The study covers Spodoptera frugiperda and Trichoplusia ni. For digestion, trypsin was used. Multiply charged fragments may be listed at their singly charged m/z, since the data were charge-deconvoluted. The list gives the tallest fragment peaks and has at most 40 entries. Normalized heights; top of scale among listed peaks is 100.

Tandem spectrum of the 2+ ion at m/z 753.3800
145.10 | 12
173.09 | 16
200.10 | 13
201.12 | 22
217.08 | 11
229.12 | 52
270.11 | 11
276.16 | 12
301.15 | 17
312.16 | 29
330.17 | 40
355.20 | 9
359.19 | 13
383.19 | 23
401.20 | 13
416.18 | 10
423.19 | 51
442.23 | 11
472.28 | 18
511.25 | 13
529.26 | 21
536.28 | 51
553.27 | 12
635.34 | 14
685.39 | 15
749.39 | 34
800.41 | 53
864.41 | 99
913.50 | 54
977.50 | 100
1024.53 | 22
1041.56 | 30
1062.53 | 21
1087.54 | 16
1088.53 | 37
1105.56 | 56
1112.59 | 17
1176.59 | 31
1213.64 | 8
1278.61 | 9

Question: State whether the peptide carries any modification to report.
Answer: Yes, the peptide carries oxidation on M11.

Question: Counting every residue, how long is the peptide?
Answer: The peptide has 13 residues.

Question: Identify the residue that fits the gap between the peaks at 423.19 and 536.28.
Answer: Gap: 113.09 | Match: leucine or isoleucine (L/I) | Residue mass: 113.08

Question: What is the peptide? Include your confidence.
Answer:
  LDTAQIDNVLM(+15.99)EK, probability 99%

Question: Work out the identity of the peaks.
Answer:
977.50 → y8
864.41 → y7
1105.56 → y9
913.50 → y8-CH4SO
800.41 → y7-CH4SO
229.12 → b2
423.19 → y3
536.28 → y4
330.17 → b3
1088.53 → y9-NH3
749.39 → y6
1176.59 → y10
1041.56 → y9-CH4SO
312.16 → b3-H2O
383.19 → b4-H2O
201.12 → a2
529.26 → b5
472.28 → y4-CH4SO
1112.59 → y10-CH4SO
301.15 → int TAQ
1087.54 → y9-H2O
173.09 → int TA
685.39 → y6-CH4SO
635.34 → y5
359.19 → y3-CH4SO
511.25 → b5-H2O
200.10 → int AQ
401.20 → b4
276.16 → y2
145.10 → int TA-CO
442.23 → int IDNV
217.08 → int DT
416.18 → int DTAQ
1213.64 → y11-CH4SO

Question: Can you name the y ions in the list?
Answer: y2, y3, y4, y5, y6, y7, y8, y9 and y10.

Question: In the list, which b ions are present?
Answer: b2, b3, b4 and b5.

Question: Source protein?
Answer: RNA-binding protein 25 (LOC118276549, A0A9R0F003, Spodoptera frugiperda), residues 1049 to 1061; number of other genes with the same peptide: 2.

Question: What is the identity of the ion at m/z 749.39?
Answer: The peak at m/z 749.39 is the ion y6, which here means the last 6 residues (NVLMEK), charge 1+.